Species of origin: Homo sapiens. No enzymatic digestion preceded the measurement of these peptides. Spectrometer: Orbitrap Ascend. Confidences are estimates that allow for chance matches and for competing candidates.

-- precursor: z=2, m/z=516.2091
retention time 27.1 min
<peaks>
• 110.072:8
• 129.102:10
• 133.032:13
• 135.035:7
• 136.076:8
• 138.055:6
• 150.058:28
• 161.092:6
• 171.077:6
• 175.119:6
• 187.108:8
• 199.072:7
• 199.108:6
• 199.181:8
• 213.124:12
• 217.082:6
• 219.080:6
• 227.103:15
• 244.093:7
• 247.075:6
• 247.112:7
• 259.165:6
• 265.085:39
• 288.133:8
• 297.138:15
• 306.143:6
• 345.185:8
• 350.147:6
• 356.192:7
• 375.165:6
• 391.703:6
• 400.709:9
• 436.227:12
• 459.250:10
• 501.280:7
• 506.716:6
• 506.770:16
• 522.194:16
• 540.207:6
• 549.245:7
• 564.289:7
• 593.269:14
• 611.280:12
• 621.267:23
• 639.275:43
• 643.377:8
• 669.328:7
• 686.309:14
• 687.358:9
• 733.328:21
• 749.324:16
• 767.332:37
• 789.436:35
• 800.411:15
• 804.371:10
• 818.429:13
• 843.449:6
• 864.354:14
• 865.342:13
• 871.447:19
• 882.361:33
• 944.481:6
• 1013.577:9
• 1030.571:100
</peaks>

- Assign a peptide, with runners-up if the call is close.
  ETHDGVQDM
Estimated confidence: 0.99
Other possibilities: none

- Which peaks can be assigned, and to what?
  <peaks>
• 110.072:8 [immonium H]
• 129.102:10 [?]
• 133.032:13 [?]
• 135.035:7 [?]
• 136.076:8 [?]
• 138.055:6 [?]
• 150.058:28 [y1]
• 161.092:6 [?]
• 171.077:6 [?]
• 175.119:6 [?]
• 187.108:8 [?]
• 199.072:7 [?]
• 199.108:6 [?]
• 199.181:8 [?]
• 213.124:12 [?]
• 217.082:6 [?]
• 219.080:6 [?]
• 227.103:15 [?]
• 244.093:7 [?]
• 247.075:6 [y2-H2O]
• 247.112:7 [?]
• 259.165:6 [?]
• 265.085:39 [y2]
• 288.133:8 [?]
• 297.138:15 [?]
• 306.143:6 [?]
• 345.185:8 [?]
• 350.147:6 [b3-H2O]
• 356.192:7 [?]
• 375.165:6 [b7-H2O²⁺]
• 391.703:6 [?]
• 400.709:9 [?]
• 436.227:12 [?]
• 459.250:10 [?]
• 501.280:7 [?]
• 506.716:6 [?]
• 506.770:16 [?]
• 522.194:16 [b5-H2O]
• 540.207:6 [b5]
• 549.245:7 [?]
• 564.289:7 [?]
• 593.269:14 [?]
• 611.280:12 [a6]
• 621.267:23 [b6-H2O]
• 639.275:43 [b6]
• 643.377:8 [?]
• 669.328:7 [?]
• 686.309:14 [?]
• 687.358:9 [?]
• 733.328:21 [?]
• 749.324:16 [b7-H2O]
• 767.332:37 [b7]
• 789.436:35 [?]
• 800.411:15 [?]
• 804.371:10 [?]
• 818.429:13 [?]
• 843.449:6 [?]
• 864.354:14 [b8-H2O]
• 865.342:13 [?]
• 871.447:19 [?]
• 882.361:33 [b8]
• 944.481:6 [?]
• 1013.577:9 [?]
• 1030.571:100 [?]
</peaks>

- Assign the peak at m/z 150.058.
  Assignment for m/z 150.058: y1, i.e. the last residue (M), charge 1+.